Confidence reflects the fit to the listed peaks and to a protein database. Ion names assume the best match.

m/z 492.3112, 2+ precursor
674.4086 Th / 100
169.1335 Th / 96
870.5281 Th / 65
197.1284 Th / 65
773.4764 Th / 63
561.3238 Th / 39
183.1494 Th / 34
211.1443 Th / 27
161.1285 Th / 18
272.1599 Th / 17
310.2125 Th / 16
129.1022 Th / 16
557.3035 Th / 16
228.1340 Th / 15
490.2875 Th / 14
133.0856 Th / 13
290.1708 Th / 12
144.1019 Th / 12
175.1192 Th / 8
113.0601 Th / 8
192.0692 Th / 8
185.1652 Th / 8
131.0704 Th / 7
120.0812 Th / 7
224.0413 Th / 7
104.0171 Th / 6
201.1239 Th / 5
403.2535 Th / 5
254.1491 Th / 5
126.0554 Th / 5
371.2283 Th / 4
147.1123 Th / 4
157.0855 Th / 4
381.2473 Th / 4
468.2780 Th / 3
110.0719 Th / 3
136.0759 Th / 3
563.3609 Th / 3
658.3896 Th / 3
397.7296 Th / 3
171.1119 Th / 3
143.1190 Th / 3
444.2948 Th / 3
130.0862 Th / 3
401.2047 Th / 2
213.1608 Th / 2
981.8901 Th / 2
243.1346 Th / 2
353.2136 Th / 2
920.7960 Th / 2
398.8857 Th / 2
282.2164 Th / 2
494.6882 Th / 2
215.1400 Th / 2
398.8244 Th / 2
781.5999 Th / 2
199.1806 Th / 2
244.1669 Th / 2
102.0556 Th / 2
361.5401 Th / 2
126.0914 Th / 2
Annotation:
147.11: y1
290.17: y2
403.25: y3
490.29: y4
561.32: y5
674.41: y6
773.48: y7
870.53: y8
211.14: b2
310.21: b3
129.10: y1-H2O
130.09: y1-NH3
272.16: y2-H2O
183.15: a2
282.22: a3
169.13: int. PV-CO
185.17: int. VI-CO
197.13: int. PV
201.12: int. SL
213.16: int. VI
371.23: int. VIAS
381.25: int. PVIA
468.28: int. PVIAS
Sequence: LPVIASLE(me)K
ID confidence: 0.90
Modifications: methylation on E8
Calculated monoisotopic mass: 982.6063 Da
Mass error: +1.6 ppm
Explained intensity: 76%
Protein's organism: Bacillus subtilis
Neutral mass: 982.608 Da
Order not fixed by the main ion series: none

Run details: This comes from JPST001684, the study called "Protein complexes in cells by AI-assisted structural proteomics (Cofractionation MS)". The biological source of the sample is Bacillus subtilis subsp. subtilis str. 168. enzyme=trypsin. These spectra were measured on Q Exactive.